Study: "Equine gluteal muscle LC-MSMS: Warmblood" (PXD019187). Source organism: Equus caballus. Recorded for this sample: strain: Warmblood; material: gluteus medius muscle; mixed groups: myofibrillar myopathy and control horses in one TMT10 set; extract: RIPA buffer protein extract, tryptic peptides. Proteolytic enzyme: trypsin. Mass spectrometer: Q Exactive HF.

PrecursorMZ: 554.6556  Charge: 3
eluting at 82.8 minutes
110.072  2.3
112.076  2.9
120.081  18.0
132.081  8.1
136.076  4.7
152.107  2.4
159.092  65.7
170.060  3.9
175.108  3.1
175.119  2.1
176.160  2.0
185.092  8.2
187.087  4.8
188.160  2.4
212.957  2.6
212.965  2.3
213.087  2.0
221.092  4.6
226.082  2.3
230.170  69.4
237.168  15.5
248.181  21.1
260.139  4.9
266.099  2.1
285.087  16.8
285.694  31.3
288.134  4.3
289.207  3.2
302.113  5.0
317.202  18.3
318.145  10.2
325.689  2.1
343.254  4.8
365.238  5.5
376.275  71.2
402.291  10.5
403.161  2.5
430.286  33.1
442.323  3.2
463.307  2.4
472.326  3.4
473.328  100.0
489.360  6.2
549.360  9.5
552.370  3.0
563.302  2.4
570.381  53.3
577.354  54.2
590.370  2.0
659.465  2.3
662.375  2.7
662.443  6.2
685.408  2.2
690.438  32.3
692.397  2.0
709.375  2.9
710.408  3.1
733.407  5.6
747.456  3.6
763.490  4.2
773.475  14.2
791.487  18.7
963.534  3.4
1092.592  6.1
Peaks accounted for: y1 = 376.275; y2 = 473.328; y2++ = 237.168; y3 = 570.381; y3++ = 285.694; y4 = 685.408; b1 = 317.202; b2 = 430.286; b3 = 577.354; b4 = 690.438; b5 = 791.487; b7 = 1092.592; y3-H2O = 552.370; b5-H2O = 773.475; a1 = 289.207; a2 = 402.291; a3 = 549.360; a4 = 662.443; a5 = 763.490; DP-CO internal = 185.092; DP internal = 213.087; TW-CO internal = 260.139; TW internal = 288.134; WD internal = 302.113; TWD internal = 403.161; imm F = 120.081; imm W = 159.092; whole tag = 230.170
Putative IDs:
1. (+229.16)-SIFLTWDPPK(+229.16)	0.99
PTMs: a TMT 6/10/11-plex tag on the N-terminus and a TMT 6/10/11-plex tag on K10; Chemical formula: C75[13C]8H126N14[15N]2O19; Theoretical neutral mass: 1660.9594 Da; Mass error: -8.7 ppm; Intensity explained: 81%; Bonds covered: 9 of 9; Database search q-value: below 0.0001; Measured neutral mass: 1660.945 Da; Residues the ladder does not order: none